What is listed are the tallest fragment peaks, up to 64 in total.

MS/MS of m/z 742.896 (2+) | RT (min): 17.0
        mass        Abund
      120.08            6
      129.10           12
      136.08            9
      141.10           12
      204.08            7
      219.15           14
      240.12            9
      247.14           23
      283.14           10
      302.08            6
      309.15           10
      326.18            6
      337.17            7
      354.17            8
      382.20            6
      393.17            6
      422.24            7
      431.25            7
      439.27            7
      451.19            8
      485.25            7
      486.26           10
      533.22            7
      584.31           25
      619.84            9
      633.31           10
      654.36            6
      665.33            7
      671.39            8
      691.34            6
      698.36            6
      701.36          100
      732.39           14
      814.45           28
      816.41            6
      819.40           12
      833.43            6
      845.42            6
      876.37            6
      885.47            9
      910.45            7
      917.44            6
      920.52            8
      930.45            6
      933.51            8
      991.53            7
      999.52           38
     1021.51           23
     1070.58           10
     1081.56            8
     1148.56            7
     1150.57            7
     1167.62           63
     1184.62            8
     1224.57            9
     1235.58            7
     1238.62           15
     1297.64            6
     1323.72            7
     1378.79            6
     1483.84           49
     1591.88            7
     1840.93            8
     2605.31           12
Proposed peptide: VFAPANALPARSEAA
Match confidence: secure
Modifications: none
Formula: C66H105N19O20
Monoisotopic mass: 1483.7783 Da
Explained intensity: 44%
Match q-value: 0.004
Source protein: Phosphoinositide-3-kinase-interacting protein 1 (PIK3IP1, Q96FE7)
Position in protein: 130-144
Taxon: Homo sapiens
Observed mass: 1483.777 Da
Ions assigned: 701.36 y7, 814.45 y8, 885.47 y9, 999.52 y10, 1167.62 y12, 584.31 y12++, 1238.62 y13, 247.14 b2, 698.36 b14++, 1150.57 y12-NH3, 219.15 a2, 283.14 PAN internal, 354.17 APAN internal, 120.08 F immonium

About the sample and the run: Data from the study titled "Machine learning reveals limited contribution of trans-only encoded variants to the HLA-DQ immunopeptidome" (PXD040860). Sample from Homo sapiens. Conditions of this sample: run type: fraction series; strain: IHW09052; material: HLA-homozygous B lymphoblastoid cells; medium: RPMI with 15% fetal bovine serum and sodium pyruvate; extract: HLA-DQ-bound peptides (SPVL3 antibody affinity eluate); fraction: RP-HPLC fraction 20. Protease digestion: not performed. What were the spectra measured on? TripleTOF 5600.